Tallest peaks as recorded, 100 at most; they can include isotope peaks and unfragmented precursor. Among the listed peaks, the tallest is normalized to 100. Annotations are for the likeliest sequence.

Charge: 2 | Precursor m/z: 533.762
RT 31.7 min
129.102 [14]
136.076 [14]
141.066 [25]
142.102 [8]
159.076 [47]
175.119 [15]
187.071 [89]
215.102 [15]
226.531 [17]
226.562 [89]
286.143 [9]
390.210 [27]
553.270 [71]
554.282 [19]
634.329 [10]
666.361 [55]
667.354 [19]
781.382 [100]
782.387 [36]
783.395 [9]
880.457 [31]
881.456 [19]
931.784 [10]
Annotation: 175.12 is y1, 390.21 is y3, 553.27 is y4, 666.36 is y5, 781.38 is y6, 880.46 is y7, 187.07 is b2, 286.14 is b3, 159.08 is a2, 215.10 is internal-VD, 136.08 is immonium Y, 782.39 is y6 iso1, 783.40 is y6 iso2, 881.46 is y7 iso1
Proposed sequence: GEVDIYSQR
Probability correct: 99%
Molecular formula: C45H71N13O17
Monoisotopic mass: 1065.5091 Da
Intensity explained: 72%
Cleavages seen: 6 of 8
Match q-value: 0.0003
Source protein: Peptide ABC transporter substrate-binding protein (CBS1_06675, A0ABX5QSF3)
Observed mass: 1065.509 Da
Residues the ladder does not order: G1-E2, S7-Q8

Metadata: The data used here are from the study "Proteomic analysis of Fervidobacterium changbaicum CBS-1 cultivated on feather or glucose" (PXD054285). Source species: Fervidobacterium changbaicum. Sample conditions: strain: CBS-1; genome: CP026721. Peptides were generated by digestion with trypsin. The peptides were measured on Orbitrap Exploris 480.